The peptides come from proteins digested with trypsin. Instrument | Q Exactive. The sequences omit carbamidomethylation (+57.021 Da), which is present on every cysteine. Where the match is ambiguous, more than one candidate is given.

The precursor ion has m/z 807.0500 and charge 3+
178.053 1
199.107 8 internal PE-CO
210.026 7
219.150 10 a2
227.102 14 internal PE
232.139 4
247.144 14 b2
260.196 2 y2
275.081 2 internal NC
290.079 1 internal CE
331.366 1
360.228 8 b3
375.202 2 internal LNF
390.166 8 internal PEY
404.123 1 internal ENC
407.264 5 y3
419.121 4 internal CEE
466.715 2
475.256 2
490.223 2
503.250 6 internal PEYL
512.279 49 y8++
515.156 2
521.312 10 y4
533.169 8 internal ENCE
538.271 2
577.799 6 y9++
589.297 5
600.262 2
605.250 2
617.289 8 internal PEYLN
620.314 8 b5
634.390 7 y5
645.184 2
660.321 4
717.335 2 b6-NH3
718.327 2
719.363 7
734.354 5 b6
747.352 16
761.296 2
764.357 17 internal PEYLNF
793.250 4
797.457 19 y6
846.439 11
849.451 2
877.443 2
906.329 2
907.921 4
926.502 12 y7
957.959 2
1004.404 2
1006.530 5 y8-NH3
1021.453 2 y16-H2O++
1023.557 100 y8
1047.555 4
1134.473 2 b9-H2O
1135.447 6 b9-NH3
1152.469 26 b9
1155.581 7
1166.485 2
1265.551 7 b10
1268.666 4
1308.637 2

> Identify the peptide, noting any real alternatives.
VFIMENCEELMPEYLNFIK [almost certain, 99%]

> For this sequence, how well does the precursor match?
We calculate m/z 807.0509, so the error is -1.2 ppm.

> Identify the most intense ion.
m/z 1023.557 is due to y8, that is, the last 8 residues (PEYLNFIK), charge 1+.